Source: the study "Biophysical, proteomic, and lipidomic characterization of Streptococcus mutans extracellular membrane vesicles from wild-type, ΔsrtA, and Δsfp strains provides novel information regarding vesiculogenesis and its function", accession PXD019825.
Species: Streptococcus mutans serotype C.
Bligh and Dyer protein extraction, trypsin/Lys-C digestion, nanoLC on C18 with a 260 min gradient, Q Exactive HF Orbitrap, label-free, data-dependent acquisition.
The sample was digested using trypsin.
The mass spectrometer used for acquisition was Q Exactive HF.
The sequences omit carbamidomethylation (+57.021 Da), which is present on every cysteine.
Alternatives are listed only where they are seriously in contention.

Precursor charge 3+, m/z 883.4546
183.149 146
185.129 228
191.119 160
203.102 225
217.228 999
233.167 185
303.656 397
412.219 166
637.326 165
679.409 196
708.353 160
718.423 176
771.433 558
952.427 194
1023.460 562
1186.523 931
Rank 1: AINPIGIVLSGGPSSVYAEDAFDIDK (fairly confident)
Mods: none
Calculated monoisotopic mass: 2647.3381 Da
Bonds covered: 7 of 25
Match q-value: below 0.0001
Source protein: GMP synthase [glutamine-hydrolyzing] (guaA, Q8DU81)
Position in protein: 48-73
Measured neutral mass: 2647.342 Da
Order not shown by the fragments: A1-I2, N3-I7, V8-V16, E19-D20, F22-K26
Fragment matches:
ion	m/z
b2	185.13
y5	637.33
b7	679.41
y6	708.35
y8	952.43
y9	1023.46
y10	1186.52